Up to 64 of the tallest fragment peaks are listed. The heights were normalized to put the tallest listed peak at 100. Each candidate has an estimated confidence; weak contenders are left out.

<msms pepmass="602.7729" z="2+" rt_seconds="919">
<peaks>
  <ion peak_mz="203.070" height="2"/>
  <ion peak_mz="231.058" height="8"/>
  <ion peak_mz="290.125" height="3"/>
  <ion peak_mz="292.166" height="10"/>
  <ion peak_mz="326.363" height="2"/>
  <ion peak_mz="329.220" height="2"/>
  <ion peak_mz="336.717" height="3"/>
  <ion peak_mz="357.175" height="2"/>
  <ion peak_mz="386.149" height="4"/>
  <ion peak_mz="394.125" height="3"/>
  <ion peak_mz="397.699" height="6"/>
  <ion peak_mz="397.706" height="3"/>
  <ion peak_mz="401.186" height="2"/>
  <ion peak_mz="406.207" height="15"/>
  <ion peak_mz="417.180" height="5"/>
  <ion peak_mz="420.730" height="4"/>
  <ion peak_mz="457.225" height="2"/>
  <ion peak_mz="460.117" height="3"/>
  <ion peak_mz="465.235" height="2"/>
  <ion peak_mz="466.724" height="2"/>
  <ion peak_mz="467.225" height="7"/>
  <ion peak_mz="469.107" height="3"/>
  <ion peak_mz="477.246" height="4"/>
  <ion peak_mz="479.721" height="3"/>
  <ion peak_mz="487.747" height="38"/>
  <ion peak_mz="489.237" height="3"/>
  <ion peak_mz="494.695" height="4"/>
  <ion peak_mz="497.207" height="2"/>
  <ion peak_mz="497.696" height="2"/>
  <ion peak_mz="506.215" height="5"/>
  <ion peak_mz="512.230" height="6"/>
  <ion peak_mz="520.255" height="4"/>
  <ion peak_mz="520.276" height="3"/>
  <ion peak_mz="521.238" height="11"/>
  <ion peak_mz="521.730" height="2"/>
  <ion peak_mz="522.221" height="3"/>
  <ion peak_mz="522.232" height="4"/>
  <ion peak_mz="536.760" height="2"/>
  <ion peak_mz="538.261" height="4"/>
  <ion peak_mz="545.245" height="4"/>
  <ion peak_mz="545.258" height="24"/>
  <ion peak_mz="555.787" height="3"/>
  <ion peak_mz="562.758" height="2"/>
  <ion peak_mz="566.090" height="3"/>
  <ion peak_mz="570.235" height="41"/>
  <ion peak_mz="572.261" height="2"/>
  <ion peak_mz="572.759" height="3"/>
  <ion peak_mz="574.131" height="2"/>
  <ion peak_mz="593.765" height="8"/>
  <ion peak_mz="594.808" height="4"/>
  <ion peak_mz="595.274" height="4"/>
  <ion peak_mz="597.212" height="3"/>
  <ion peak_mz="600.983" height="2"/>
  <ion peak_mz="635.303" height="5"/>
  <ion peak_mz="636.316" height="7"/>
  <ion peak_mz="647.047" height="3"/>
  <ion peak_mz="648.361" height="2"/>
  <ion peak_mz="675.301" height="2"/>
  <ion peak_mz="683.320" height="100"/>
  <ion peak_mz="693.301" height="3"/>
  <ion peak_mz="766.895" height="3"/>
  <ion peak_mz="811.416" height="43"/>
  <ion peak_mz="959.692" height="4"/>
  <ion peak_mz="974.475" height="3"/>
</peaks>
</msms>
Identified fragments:
m/z 467.225: y3+ +ERY
m/z 570.235: y4+ +C
m/z 683.320: y5+ +L
m/z 811.416: y6+ +K
m/z 406.207: y6++
m/z 974.475: y7+ +Y
m/z 487.747: y7++
m/z 545.258: y8++ +D
m/z 231.058: b2+ +DD
m/z 394.125: b3+ +Y
m/z 522.221: b4+ +K
m/z 635.303: b5+ +L
m/z 512.230: b8++ +CER
m/z 397.699: y6-NH3++
m/z 203.070: a2+
m/z 593.765: p-H2O++
m/z 292.166: internal-YK
m/z 520.276: internal-DYKL
Candidate peptides:
1. DDYKLCERY | 0.99
PTMs: none | Elemental formula: C52H77N13O18S | Calculated mass: 1203.5230 Da | Precursor error: +6.8 ppm | Intensity explained: 69% | Cleavages seen: 7 of 8 | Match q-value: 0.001 | Protein: Matrix Gla protein (Mgp, P19788) | Residues: 74-82 | Observed mass: 1203.531 Da | Residues whose order the peaks leave open: E7-R8

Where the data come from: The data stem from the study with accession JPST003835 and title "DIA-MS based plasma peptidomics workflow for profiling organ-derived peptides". Sample source (organism): Mus musculus. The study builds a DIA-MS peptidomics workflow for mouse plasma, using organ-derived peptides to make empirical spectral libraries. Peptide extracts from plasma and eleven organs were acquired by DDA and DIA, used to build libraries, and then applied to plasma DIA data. Sample details: material: plasma; extract: endogenous peptide extract. The analysis was done without digesting the sample with a protease. Spectrometer: timsTOF HT.